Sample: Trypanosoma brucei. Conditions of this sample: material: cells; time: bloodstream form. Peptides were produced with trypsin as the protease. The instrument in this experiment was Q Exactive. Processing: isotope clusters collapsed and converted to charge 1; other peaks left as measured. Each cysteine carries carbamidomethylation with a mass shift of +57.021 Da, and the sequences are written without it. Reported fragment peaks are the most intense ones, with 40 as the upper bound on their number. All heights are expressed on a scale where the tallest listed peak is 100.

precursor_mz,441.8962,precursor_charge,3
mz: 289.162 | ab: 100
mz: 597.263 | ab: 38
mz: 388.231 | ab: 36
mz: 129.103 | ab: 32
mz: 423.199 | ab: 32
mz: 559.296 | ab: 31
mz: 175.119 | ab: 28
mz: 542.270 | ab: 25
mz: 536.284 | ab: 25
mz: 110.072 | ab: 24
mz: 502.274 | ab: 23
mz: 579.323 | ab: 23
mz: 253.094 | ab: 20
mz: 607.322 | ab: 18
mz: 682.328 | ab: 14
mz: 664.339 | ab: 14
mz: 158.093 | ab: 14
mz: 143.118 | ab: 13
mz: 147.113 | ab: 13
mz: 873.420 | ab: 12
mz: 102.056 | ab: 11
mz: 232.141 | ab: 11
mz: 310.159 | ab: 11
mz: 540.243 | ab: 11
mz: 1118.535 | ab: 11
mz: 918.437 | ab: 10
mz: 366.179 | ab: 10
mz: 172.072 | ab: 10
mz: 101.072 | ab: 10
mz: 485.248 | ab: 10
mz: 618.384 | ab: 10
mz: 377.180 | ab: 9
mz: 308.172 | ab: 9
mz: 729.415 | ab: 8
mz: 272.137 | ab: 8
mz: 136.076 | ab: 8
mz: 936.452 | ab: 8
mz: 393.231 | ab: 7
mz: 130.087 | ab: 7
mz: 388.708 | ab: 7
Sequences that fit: {"AVHDLAGTGNVGGR": "99%"}
Calculated monoisotopic mass: 1322.6691 Da | Explained intensity: 69% | From protein: Syntaxin binding protein 1, putative (Tb09.160.0780, Q38FW1) | Position in protein: 576-589 | Protein's organism: Trypanosoma brucei | Measured neutral mass: 1322.667 Da | Stretches of unproven order: A1-H3
Identified fragments: imm H (110.072), a2 (143.118), y1-NH3 (158.093), internal GN (172.072), y1 (175.119), y2 (232.141), internal HD (253.094), y3-NH3 (272.137), y3 (289.162), b3 (308.172), internal HDL (366.179), y4 (388.231), b4 (423.199), y5-NH3 (485.248), y5 (502.274), b5 (536.284), y6-NH3 (542.270), y6 (559.296), a6 (579.323), b6 (607.322), b7 (664.339), b10-H2O (918.437), b10 (936.452)